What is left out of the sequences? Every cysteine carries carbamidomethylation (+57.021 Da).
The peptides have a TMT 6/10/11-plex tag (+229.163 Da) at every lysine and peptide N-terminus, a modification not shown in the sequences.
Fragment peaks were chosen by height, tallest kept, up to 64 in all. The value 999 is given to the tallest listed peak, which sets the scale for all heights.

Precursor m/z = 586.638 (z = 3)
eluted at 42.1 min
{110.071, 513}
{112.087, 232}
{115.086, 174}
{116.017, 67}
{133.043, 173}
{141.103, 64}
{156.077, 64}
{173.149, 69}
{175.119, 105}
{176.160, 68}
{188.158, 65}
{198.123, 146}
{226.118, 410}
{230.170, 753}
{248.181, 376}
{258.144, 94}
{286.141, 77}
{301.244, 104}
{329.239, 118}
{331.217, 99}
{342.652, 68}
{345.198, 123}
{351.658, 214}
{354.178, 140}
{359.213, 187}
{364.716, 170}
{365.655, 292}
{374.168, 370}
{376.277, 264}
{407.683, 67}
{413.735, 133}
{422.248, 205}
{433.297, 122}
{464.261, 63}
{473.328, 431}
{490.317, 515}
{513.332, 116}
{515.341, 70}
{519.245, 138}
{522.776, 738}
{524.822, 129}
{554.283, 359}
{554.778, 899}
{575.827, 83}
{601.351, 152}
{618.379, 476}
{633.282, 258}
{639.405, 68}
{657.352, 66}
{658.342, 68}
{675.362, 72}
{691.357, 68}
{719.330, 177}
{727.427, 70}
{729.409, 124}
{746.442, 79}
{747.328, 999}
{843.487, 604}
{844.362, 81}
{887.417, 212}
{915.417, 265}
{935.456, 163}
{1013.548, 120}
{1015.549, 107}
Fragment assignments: 376.277 -> y1 +K, 433.297 -> y2 +G, 490.317 -> y3 +G, 618.379 -> y4 +Q, 746.442 -> y5 +Q, 843.487 -> y6 +P, 422.248 -> y6(2+), 359.213 -> b1 +E, 519.245 -> b2 +C, 633.282 -> b3 +N, 747.328 -> b4 +N, 915.417 -> b6 +PA, 601.351 -> y4-NH3, 729.409 -> y5-NH3, 413.735 -> y6-NH3(2+), 331.217 -> a1, 719.330 -> a4, 354.178 -> int PQQ, 133.043 -> imm(C(cam)), 230.170 -> cleaved tag
Putative IDs:
#1 ECNNPAPQQGGK (confidence 99%)
Modified residues: only the fixed ones
Share of listed intensity explained: 42%
Cleavages seen: 10 of 11
Protein match: Complement component C6 (C6, Q29RU4)
Location: 588-599
Taxon: Bos taurus
Measured neutral mass: 1756.892 Da

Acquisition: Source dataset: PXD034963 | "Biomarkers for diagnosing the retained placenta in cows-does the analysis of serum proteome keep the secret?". Material from Bos taurus was analysed. Recorded for this sample: material: serum; time: 12-24 h after calving; mixed groups: retained placenta and physiologic puerperium samples plus pooled internal standard. The protease here was trypsin. What were the spectra measured on? Q Exactive.